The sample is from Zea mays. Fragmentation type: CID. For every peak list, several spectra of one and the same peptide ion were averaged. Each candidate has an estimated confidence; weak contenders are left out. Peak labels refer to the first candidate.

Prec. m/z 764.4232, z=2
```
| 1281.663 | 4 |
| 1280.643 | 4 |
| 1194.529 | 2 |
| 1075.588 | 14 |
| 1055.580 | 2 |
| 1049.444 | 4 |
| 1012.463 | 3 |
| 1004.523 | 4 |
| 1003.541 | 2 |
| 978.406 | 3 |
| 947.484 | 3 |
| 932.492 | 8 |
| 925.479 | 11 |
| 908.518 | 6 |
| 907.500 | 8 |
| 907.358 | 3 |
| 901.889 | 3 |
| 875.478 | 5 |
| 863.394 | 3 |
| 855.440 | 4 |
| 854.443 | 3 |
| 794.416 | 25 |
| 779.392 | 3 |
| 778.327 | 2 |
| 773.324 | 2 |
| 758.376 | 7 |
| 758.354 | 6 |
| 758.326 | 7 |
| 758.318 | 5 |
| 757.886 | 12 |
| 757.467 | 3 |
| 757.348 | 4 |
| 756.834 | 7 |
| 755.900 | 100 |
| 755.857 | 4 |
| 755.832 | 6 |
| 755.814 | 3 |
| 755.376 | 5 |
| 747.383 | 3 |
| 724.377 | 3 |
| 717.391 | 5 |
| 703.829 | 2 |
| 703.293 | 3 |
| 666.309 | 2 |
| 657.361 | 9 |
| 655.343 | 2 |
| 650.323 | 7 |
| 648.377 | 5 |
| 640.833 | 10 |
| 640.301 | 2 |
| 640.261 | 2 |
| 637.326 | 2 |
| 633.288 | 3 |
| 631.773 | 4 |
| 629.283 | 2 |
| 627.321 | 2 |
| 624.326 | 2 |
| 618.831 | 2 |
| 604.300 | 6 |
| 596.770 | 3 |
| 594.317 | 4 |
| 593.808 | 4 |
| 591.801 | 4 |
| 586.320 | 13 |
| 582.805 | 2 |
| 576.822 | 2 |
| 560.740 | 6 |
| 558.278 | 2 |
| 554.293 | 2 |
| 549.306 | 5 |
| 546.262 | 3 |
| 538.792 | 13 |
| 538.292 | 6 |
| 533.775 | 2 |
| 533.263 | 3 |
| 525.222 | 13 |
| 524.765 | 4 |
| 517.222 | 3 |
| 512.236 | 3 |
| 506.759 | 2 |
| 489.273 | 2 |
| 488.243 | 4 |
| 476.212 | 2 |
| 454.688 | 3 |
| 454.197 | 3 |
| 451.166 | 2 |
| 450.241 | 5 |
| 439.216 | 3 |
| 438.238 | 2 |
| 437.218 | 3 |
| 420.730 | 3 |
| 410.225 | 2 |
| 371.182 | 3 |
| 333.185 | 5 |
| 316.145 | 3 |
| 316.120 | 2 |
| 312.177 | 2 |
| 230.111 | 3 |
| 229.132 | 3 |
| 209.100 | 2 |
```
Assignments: 333.19 y(3)+ +TGR | 489.27 y(5)+ +GV | 586.32 y(6)+ +P | 657.36 y(7)+ +A | 794.42 y(8)+ +H | 907.50 y(9)+ +I | 1075.59 y(11)+ +PA | 538.29 y(11)++ | 593.81 y(12)-NH3++ | 533.26 b(5)-NH3+ | 604.30 b(6)-NH3+ | 717.39 b(7)-NH3+ | 854.44 b(8)-NH3+ | 925.48 b(9)-NH3+ | 755.90 prec-NH3++ | 209.10 int. HA | 594.32 y(12)-NH3++ M+1
Hits:
* QPVQPAIHAPGVTGR (confidence 99%)
Elemental formula: C67H110N22O19
Intensity explained: 41%
Backbone bonds with an ion: 7 of 14